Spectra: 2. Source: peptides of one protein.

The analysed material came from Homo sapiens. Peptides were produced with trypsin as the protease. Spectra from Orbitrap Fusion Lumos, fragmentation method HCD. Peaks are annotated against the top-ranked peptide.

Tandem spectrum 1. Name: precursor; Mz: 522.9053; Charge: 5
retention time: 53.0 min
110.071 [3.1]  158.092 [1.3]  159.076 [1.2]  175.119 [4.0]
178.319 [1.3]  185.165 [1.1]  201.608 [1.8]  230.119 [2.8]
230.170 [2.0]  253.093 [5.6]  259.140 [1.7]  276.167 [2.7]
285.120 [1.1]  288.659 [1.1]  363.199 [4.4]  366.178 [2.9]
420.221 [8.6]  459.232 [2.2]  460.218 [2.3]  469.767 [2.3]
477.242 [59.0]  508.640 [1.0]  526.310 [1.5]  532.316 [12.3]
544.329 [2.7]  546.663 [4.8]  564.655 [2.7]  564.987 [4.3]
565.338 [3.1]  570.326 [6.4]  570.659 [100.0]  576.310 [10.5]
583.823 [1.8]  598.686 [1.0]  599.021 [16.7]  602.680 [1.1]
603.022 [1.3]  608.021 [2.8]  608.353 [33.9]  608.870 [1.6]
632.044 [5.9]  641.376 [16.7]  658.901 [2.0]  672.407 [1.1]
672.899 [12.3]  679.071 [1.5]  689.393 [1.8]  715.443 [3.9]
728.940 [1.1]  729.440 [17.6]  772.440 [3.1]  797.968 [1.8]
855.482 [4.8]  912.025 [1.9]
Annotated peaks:
* 110.071 = Imm-H
* 158.092 = y1-NH3+
* 159.076 = a2+
* 175.119 = y1+
* 201.608 = y4-H2O++
* 230.119 = y5-H2O++
* 230.170 = whole tag
* 253.093 = int HD
* 259.140 = y2-NH3+
* 276.167 = y2+
* 288.659 = y6++
* 363.199 = y3+
* 366.178 = int IHD
* 420.221 = y4+
* 459.232 = y5-H2O+
* 460.218 = y5-NH3+
* 477.242 = y5+
* 532.316 = b10+++
* 544.329 = b3+
* 570.659 = b11+++
* 576.310 = y6+
* 608.353 = b12+++
* 608.870 = b7++
* 641.376 = b13+++
* 672.899 = b8++
* 679.071 = b14+++
* 689.393 = y7+
* 729.440 = b9++
* 772.440 = b5+
* 797.968 = b10++
* 855.482 = b11++
* 912.025 = b12++
Candidate peptides: {"DAK[TMT6plex]LDK[TMT6plex]SQIHDIVLVGGSTR": "99%"}

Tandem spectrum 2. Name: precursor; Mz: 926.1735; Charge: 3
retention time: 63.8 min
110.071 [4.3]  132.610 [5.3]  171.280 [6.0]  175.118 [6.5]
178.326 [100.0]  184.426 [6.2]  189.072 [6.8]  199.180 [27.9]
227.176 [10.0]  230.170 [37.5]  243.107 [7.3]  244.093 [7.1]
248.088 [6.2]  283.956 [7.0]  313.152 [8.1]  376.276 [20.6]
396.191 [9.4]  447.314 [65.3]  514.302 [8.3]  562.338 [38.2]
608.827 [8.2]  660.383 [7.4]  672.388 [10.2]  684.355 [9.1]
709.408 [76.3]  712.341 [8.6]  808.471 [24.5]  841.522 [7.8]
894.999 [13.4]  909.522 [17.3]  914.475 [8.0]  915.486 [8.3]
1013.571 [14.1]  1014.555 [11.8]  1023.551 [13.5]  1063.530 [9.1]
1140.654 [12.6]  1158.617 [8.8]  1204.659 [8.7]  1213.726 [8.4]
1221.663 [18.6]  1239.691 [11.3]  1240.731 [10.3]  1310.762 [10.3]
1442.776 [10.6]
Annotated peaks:
* 199.180 = a2+
* 227.176 = b2+
* 230.170 = whole tag
* 243.107 = int NQ
* 244.093 = int GDA
* 313.152 = int NPT
* 376.276 = y1+
* 447.314 = y2+
* 562.338 = y3+
* 709.408 = y4+
* 808.471 = y5+
* 909.522 = y6+
* 1023.551 = y7+
* 1140.654 = b9+
* 1221.663 = y9+
* 1310.762 = b11+
Candidate peptides: {"LIGDAAK[TMT6plex]NQVAMNPTNTVFDAK[TMT6plex]": "99%"}

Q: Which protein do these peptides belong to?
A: Heat shock cognate 71 kDa protein (HSPA8, P11142).

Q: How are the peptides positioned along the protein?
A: LIGDAAKNQVAMNPTNTVFDAK (50-71), DAKLDKSQIHDIVLVGGSTR (323-342).

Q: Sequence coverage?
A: The covered part amounts to 42 of 646 residues (7%).